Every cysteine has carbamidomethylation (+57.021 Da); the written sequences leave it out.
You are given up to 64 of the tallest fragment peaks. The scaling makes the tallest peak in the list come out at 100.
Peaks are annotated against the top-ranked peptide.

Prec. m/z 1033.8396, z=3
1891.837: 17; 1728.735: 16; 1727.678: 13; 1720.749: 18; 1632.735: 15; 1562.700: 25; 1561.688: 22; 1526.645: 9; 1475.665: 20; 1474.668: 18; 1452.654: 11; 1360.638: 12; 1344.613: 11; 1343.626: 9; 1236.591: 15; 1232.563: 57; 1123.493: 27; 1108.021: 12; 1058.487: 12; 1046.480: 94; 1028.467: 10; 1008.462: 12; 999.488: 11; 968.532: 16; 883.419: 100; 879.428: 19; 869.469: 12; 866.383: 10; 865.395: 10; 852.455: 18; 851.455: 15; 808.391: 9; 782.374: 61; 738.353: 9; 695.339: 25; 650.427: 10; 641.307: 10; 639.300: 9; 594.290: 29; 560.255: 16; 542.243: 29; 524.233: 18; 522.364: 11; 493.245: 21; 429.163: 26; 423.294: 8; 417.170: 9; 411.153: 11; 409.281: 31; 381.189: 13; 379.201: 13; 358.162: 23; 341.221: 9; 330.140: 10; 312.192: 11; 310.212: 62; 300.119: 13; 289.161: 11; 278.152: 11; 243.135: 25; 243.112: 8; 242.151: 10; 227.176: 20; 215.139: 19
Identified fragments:
- 278.152: y2 +MK
- 379.201: y3 +T
- 493.245: y4 +N
- 594.290: y5 +T
- 695.339: y6 +T
- 782.374: y7 +S
- 883.419: y8 +T
- 1046.480: y9 +Y
- 1232.563: y10 +W
- 1360.638: y11 +Q
- 1474.668: y12 +N
- 1561.688: y13 +S
- 1632.735: y14 +A
- 243.135: b2 +IE
- 358.162: b3 +D
- 560.255: b5 +TT
- 869.469: b8 +PLV
- 968.532: b9 +V
- 866.383: y8-NH3
- 1028.467: y9-H2O
- 542.243: b5-H2O
- 639.300: b6-H2O
- 851.455: b8-H2O
- 215.139: a2
- 242.151: int(LQ)
- 310.212: int(PLV)
- 312.192: int(TPL)
- 330.140: int(SNQ)
- 341.221: int(VLQ)
- 409.281: int(PLVV)
- 522.364: int(PLVVL)
- 650.427: int(PLVVLQ)
- 1475.665: y12+i
- 1562.700: y13+i
Potential peptides: {"IEDTTPLVVLQGNSASNQWYTSTTNTMK": "99%"}
Calculated mass: 3098.4866 Da
Precursor error: +3.3 ppm
Bonds covered: 18 of 27
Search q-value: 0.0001
Stretches of unproven order: I1-E2, P6-V8, L10-S14, M27-K28

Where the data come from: Proteins were digested with trypsin. Fragmentation: HCD.